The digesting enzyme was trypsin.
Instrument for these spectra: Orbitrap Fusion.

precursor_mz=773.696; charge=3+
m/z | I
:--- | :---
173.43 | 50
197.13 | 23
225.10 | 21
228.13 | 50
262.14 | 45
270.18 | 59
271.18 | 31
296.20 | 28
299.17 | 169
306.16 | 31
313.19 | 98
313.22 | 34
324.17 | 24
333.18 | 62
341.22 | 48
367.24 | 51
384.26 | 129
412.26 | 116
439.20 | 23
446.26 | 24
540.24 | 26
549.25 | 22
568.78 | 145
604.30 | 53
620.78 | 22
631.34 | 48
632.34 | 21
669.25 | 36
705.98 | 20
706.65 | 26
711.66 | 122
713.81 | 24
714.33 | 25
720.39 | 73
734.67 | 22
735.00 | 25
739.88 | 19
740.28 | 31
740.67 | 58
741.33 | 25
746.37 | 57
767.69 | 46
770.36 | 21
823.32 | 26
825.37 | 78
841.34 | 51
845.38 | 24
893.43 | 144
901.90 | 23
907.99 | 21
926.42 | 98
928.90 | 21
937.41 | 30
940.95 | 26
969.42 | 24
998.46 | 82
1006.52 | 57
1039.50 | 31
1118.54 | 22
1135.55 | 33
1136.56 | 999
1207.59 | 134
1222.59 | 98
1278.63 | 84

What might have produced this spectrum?
VSHDDDATKQSELFDNAIADK
Estimated confidence: 0.99
Also possible: none

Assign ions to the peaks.
m/z 262.14: y2
m/z 299.17: int(NAI)
m/z 306.16: b3-H2O
m/z 324.17: b3
m/z 333.18: y3
m/z 439.20: b4
m/z 446.26: y4
m/z 540.24: b10-H2O^2+
m/z 549.25: b10^2+
m/z 631.34: y6
m/z 669.25: b6
m/z 711.66: y19^3+
m/z 713.81: b13^2+
m/z 739.88: y13^2+
m/z 740.28: b7
m/z 740.67: y20^3+
m/z 746.37: y7
m/z 767.69: prec-H2O^3+
m/z 823.32: b8-H2O
m/z 841.34: b8
m/z 893.43: y8
m/z 901.90: b16^2+
m/z 928.90: b17-NH3^2+
m/z 937.41: b17^2+
m/z 940.95: y17^2+
m/z 969.42: b9
m/z 998.46: y18^2+
m/z 1006.52: y9
m/z 1118.54: y10-NH3
m/z 1135.55: y10
m/z 1222.59: y11